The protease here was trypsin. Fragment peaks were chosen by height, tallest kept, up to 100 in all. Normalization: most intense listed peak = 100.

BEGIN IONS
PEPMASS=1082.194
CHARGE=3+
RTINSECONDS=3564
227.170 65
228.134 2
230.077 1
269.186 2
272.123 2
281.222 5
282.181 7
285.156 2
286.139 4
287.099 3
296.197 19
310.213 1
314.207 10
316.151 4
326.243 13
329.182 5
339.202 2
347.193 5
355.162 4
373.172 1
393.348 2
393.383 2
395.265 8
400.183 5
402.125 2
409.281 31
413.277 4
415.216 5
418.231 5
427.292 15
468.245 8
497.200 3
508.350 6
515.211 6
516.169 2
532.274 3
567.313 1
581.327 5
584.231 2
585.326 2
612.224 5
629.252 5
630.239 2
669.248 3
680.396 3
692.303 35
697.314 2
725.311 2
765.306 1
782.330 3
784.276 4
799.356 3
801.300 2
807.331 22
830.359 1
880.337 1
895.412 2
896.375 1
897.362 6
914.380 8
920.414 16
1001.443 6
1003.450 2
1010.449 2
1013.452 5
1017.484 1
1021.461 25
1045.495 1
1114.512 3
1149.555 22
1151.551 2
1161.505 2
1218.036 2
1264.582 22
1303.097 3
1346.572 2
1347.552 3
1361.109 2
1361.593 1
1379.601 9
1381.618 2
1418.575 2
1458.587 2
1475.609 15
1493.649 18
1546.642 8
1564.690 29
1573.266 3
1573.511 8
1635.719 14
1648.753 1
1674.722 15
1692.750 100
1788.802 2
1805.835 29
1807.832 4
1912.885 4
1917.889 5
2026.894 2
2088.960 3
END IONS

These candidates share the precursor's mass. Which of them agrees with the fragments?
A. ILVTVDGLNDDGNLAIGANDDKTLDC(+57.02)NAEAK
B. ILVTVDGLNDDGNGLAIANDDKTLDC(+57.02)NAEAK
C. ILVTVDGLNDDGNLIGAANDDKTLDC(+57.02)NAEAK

Candidate C.

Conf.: 99%
Annotation:
| m/z | ion |
|---|---|
| 228.134 | int LN |
| 230.077 | int ND |
| 272.123 | int VDG |
| 285.156 | int GLN |
| 286.139 | int DGL |
| 287.099 | int DGN |
| 296.197 | int LVT-H2O |
| 314.207 | int LVT |
| 316.151 | int TVD |
| 326.243 | b3 |
| 329.182 | y3-H2O |
| 347.193 | y3 |
| 373.172 | int TVDG |
| 400.183 | int DGLN |
| 402.125 | int NDDG |
| 409.281 | b4-H2O |
| 413.277 | int LVTV |
| 415.216 | int VTVD |
| 418.231 | y4 |
| 427.292 | b4 |
| 508.350 | b5-H2O |
| 532.274 | y5 |
| 680.396 | b7-H2O |
| 692.303 | y6 |
| 807.331 | y7 |
| 920.414 | y8 |
| 1003.450 | y9-H2O |
| 1021.461 | y9 |
| 1045.495 | y20++ |
| 1149.555 | y10 |
| 1264.582 | y11 |
| 1361.593 | y12-H2O |
| 1379.601 | y12 |
| 1493.649 | y13 |
| 1564.690 | y14 |
| 1635.719 | y15 |
| 1692.750 | y16 |
| 1788.802 | y17-NH3 |
| 1805.835 | y17 |